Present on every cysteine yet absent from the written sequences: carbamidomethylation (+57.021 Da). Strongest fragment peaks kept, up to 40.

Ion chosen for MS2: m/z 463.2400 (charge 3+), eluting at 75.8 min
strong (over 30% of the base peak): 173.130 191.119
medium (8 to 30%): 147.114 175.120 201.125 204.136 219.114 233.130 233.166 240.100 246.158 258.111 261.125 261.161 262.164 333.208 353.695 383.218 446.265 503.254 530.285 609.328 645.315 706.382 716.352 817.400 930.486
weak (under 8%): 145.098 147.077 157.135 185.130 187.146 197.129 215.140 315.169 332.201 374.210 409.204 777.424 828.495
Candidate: SIEQLTADFHAR
Chance of being right: 99%
Also possible: none
Theoretical neutral mass: 1386.6892 Da
Precursor error: +6.5 ppm
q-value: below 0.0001
Order not fixed by the main ion series: S1-I2, E3-Q4
Annotated peaks: y1 +R at 175.120; y2 +A at 246.158; y3 +H at 383.218; y4 +F at 530.285; y5 +D at 645.315; y6 +A at 716.352; y7 +T at 817.400; y7^2+ at 409.204; y8 +L at 930.486; b2 +SI at 201.125; a2 at 173.130; int LT-28 at 187.146; int LT-18 at 197.129; int LT at 215.140; int EQ-18 at 240.100; int EQ at 258.111

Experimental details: Organism: Bombyx mori. Sample conditions: material: whole animal; time: egg, freshly laid (white); stage: egg. The digest was prepared with trypsin. Data were collected with HCD fragmentation on Orbitrap Exploris 480.